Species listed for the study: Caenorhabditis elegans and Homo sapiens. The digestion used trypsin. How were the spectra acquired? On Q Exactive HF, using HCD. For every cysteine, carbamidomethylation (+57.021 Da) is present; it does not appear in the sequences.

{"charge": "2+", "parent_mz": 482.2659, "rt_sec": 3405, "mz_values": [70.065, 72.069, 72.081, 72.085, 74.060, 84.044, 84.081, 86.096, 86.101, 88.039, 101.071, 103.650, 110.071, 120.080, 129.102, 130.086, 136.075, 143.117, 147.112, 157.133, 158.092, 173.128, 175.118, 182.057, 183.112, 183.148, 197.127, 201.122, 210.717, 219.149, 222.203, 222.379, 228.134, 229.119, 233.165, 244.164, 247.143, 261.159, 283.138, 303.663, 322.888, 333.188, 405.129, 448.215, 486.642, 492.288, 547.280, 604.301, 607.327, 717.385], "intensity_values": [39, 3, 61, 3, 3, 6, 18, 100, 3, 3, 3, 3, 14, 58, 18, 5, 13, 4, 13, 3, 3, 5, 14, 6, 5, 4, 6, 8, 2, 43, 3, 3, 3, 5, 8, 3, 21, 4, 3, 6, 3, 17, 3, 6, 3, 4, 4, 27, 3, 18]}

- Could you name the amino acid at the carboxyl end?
  R = arginine.

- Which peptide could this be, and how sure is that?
  VFLGVDTGR 0.99

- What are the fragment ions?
  immonium L/I at 86.096 | immonium V at 72.081 | immonium F at 120.080 | a2 at 219.149 | y6 at 604.301 | b2 at 247.143 | y7 at 717.385 | y3 at 333.188 | y1 at 175.118 | int FL-CO at 233.165 | y4 at 448.215 | int FL at 261.159 | y5 at 547.280 | immonium T at 74.060 | y1-NH3 at 158.092 | immonium D at 88.039

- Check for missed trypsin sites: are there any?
  No.